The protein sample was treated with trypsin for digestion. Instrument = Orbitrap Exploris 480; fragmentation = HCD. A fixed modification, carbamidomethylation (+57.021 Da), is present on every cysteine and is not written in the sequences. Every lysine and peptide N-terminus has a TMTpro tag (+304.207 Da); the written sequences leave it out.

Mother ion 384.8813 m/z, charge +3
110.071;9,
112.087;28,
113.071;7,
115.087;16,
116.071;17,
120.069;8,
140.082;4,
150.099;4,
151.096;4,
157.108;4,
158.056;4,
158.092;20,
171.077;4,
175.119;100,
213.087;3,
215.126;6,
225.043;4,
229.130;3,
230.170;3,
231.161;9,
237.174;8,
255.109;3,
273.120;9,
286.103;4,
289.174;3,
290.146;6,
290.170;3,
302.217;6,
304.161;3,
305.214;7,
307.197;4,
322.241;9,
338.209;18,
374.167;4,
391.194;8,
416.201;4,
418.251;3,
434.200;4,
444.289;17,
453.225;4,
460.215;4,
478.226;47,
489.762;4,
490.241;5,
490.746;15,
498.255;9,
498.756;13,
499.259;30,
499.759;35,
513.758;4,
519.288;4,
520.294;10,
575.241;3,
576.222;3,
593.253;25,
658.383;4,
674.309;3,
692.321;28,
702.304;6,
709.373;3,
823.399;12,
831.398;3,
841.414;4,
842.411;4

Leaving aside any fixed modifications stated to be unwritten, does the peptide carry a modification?
The answer is no.

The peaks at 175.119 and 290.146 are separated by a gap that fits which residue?
The residue mass of aspartate (D) is 115.027, which matches the gap of 115.027.

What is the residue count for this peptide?
7 residues in total.

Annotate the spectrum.
112.087 -> imm. R-NH3, 157.108 -> y1-H2O+, 158.092 -> y1-NH3+, 175.119 -> y1+, 231.161 -> b1++, 273.120 -> y2-NH3+, 290.146 -> y2+, 305.214 -> cleaved tag, 338.209 -> b3++, 374.167 -> y3-NH3+, 391.194 -> y3+, 460.215 -> y4-H2O+, 478.226 -> y4+, 489.762 -> b6++, 575.241 -> y5-H2O+, 576.222 -> y5-NH3+, 593.253 -> y5+, 658.383 -> b3-NH3+, 674.309 -> y6-H2O+, 692.321 -> y6+

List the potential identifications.
RVDSTDR, probability 0.99

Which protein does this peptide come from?
NEDD4-like E3 ubiquitin-protein ligase WWP1 (WWP1, Q9H0M0), residues 465 to 471.

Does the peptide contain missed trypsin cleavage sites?
Missed sites: 1, after R1.

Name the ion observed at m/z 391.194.
Peak at m/z 391.194, assigned y3+: the last 3 residues (TDR), charge 1+.

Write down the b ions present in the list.
b1, b3 and b6.